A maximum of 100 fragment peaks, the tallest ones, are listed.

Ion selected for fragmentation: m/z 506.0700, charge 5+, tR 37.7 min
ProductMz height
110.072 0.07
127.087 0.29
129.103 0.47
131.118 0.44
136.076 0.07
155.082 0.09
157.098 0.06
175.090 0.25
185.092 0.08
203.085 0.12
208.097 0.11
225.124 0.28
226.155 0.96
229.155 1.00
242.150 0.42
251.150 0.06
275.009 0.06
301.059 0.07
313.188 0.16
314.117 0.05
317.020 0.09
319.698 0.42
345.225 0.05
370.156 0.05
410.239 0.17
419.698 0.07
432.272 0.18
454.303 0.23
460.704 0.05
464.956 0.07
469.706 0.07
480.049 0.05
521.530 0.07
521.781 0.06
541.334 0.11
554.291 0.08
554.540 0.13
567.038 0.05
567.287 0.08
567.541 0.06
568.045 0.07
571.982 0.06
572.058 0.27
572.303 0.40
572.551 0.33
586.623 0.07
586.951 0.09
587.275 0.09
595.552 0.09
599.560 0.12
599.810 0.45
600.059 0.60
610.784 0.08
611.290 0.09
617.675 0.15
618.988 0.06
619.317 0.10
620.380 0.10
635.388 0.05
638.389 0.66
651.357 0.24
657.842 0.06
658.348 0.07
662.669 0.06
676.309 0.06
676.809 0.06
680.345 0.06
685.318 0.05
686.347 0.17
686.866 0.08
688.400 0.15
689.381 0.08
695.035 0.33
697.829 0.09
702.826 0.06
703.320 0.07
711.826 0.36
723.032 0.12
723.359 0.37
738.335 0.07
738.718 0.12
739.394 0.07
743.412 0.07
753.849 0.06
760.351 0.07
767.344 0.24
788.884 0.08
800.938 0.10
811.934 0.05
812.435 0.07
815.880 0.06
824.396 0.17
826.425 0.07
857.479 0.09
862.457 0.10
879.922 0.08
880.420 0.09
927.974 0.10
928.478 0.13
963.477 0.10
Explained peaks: 229.155 = y2 +PL; 454.303 = y4 +PK; 541.334 = y5 +S; 638.389 = y6 +P; 319.698 = y6++; 432.272 = y8++ +PK; 800.938 = y14++; 857.479 = y15++ +L; 571.982 = y15+++; 617.675 = y16+++ +H; 651.357 = y17+++ +T; 695.035 = y18+++ +M; 738.718 = y19+++ +M; 242.150 = b2 +LQ; 313.188 = b3 +A; 662.669 = b17+++; 620.380 = y6-H2O; 225.124 = b2-NH3; 370.156 = MTH internal; 410.239 = PKPS internal; 635.388 = PKPSPK internal; 110.072 = imm(H)
Top hit: LQAMMTHLHMRPSEPKPSPKPL (prob. 0.99)
Modified residues: none; Formula: C111H184N32O29S3; Error: +2.7 ppm; Bonds covered: 12 of 21; Order taken from the database: L1-Q2, H9-E14, P15-K16, P19-K20, P21-L22

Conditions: Taxonomy: Homo sapiens. Method used for fragmentation: HCD.